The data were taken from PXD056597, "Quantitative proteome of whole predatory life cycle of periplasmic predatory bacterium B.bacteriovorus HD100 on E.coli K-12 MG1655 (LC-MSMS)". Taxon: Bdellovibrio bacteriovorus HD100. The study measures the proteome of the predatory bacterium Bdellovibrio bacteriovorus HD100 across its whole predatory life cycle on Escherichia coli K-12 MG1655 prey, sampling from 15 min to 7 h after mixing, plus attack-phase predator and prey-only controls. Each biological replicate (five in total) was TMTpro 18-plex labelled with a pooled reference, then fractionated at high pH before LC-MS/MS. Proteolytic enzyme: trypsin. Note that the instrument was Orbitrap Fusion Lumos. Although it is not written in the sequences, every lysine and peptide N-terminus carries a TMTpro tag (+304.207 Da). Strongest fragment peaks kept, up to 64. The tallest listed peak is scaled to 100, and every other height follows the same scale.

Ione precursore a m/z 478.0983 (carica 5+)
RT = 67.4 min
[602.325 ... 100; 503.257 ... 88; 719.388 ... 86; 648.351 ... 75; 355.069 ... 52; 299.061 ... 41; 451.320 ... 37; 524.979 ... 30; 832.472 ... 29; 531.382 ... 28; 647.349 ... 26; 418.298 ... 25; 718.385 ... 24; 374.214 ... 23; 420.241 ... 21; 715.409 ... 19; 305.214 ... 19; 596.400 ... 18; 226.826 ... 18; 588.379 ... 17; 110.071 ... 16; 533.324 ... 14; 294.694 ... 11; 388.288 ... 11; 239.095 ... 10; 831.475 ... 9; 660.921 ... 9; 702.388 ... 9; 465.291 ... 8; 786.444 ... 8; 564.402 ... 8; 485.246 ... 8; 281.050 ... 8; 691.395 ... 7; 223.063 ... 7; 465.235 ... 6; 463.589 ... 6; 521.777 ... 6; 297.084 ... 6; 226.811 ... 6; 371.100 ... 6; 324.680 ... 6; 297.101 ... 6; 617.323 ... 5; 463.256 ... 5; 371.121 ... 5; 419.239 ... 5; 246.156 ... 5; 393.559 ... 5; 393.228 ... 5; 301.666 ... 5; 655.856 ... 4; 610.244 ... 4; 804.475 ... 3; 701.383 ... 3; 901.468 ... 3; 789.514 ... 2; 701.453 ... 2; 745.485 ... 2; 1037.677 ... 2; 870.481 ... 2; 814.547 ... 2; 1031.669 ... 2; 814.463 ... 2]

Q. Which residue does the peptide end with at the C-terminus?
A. K, that is, lysine.

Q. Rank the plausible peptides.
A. LLLKDEHDLIHK
Est. probability: 99%

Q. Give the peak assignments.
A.
y1	451.32
y2	588.38
y2++	294.69
y4	814.55
y5++	465.29
y8++	655.86
b1	418.30
b2	531.38
b5++	596.40
b6++	660.92
b8+++	524.98
immonium H	110.07
whole tag	305.21
Likely co-fragmented peptide: DIDALVEQAR, 3+, precursor 478.60. Ions: y2 246.16, y3 374.21, y4 503.26, b2 533.32, y5 602.33, b3 648.35, y6 715.41, b4 719.39, y7 786.44, b5 832.47, y8 901.47